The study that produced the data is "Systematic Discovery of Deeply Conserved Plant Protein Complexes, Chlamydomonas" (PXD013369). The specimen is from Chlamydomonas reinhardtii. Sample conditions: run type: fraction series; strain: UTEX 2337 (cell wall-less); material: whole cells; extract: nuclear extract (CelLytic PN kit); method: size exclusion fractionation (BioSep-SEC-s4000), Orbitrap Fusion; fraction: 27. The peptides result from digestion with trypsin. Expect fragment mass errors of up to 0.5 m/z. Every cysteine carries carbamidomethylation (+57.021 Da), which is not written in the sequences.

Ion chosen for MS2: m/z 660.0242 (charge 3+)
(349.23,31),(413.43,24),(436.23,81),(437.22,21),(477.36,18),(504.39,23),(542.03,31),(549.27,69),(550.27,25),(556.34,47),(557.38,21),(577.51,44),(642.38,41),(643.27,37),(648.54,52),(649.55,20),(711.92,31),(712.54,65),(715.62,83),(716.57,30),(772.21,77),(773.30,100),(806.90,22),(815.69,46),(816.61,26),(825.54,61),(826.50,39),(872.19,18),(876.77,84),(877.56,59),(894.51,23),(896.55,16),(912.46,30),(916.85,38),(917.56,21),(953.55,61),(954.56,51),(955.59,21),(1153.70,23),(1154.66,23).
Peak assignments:
- 876.77: y17++
- 715.62: b14++
- 436.23: y4+
- 772.21: b15++
- 549.27: y5+
- 825.54: y7+ or b8+
- 953.55: y9+
- 556.34: b5+
- 815.69: b16++
- 577.51: y11++ or b12++
- 916.85: b18++
- 711.92: y14++
- 349.23: y3+
- 542.03: b11++
- 912.46: b9+
- 550.27: y5+ M+1
- 413.43: y7++ or b8++
- 1153.70: y11+ or b12+
- 504.39: b10-H2O++
- 894.51: b9-H2O+
- 437.22: y4+ M+1
- 557.38: b5+ M+1
- 872.19: b17-H2O++
- 477.36: y9++
- 896.55: y8+
Best match: ILSELPGDSLGAYIISMAK
Assignment confidence: high
Monoisotopic mass: 1977.0493 Da
Error: +0.8 ppm
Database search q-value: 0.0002
Precursor neutral mass: 1977.051 Da